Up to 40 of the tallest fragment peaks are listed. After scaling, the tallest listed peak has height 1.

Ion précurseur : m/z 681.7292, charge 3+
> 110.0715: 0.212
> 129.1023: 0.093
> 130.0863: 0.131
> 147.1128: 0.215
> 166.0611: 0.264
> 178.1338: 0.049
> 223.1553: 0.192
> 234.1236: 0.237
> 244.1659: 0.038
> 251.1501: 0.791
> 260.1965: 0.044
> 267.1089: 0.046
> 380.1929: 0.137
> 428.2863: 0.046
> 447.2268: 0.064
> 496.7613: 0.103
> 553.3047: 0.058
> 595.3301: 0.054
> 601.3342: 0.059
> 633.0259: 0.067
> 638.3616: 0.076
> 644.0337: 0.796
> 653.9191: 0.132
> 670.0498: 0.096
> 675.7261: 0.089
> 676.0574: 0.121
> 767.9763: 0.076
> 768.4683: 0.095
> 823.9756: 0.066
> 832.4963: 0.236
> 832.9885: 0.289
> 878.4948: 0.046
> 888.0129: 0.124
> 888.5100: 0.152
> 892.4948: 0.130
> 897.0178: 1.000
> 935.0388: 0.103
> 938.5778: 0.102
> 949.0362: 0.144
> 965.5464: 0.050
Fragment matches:
147.1128 y1 +K
260.1965 y2 +I
428.2863 y4 +PA
938.5778 y9
653.9191 y12^2 +RVI
767.9763 y14^2 +ID
832.4963 y15^2 +E
897.0178 y16^2 +E
965.5464 y17^2 +H
644.0337 y17^3
251.1501 b2 +LH
380.1929 b3 +E
447.2268 b7^2
496.7613 b8^2 +V
553.3047 b9^2 +I
892.4948 b16^2
949.0362 b17^2 +I
129.1023 y1-18
130.0863 y1-17
823.9756 y15-17^2
888.0129 y16-18^2
888.5100 y16-17^2
223.1553 a2
675.7261 parent-18^3
676.0574 parent-17^3
267.1089 int(HE)
110.0715 imm(H)
Peptide call: LHEEIDRVIGPSRIPAIK (prob. 99%)
Molecular formula: C91H155N27O26 | Precursor mass error: +1.0 ppm | Backbone bonds with an ion: 11 of 17 | Protein: Cytochrome P450 2E1 (CYP2E1, P05181) | Protein's organism: Homo sapiens | Residues whose order the peaks leave open: I5-D6, G10-I14, P15-A16

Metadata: The sample was prepared from Homo sapiens. Sample details: method: Q Exactive, LC-MS/MS. The peptides result from digestion with trypsin. The peptide ions were fragmented by HCD.